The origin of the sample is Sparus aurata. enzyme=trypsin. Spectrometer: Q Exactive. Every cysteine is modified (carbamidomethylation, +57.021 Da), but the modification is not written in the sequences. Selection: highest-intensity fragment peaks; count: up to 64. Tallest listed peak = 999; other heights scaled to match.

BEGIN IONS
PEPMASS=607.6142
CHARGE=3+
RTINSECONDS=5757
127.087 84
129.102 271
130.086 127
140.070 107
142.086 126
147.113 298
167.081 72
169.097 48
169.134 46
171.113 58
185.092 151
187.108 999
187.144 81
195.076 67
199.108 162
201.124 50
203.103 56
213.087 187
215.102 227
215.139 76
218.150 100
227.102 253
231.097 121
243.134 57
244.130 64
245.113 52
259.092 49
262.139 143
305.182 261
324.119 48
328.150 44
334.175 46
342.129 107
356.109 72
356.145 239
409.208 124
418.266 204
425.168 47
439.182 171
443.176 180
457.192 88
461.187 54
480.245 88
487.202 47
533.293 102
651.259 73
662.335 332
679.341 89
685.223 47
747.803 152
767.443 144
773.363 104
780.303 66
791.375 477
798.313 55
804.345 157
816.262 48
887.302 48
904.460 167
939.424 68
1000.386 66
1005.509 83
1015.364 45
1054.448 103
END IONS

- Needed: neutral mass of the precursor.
  1819.821 Da [(m/z − 1.00728) × 3].

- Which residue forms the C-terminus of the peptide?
  That is lysine (K).

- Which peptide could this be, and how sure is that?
  ETETPEETLEEDISAK - very strong

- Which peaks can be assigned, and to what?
  147.11 = y1 | 218.15 = y2 | 305.18 = y3 | 418.27 = y4 | 533.29 = y5 | 662.34 = y6 | 791.38 = y7 | 904.46 = y8 | 1005.51 = y9 | 231.10 = b2 | 461.19 = b4 | 129.10 = y1-18 | 130.09 = y1-17 | 201.12 = y2-17 | 773.36 = y7-18 | 213.09 = b2-18 | 342.13 = b3-18 | 443.18 = b4-18 | 798.31 = b7-18 | 203.10 = a2 | 328.15 = int. ETP | 356.15 = int. PEE | 457.19 = int. ETPE | 487.20 = int. LEED

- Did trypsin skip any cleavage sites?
  There are none.

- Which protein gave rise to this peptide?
  Protein disulfide-isomerase (LOC115582785, A0A671XCS0), residues 33 to 48.

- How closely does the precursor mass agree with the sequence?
  That is an error of -0.2 ppm, since the calculated m/z is 607.6143.

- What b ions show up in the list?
  b2 and b4.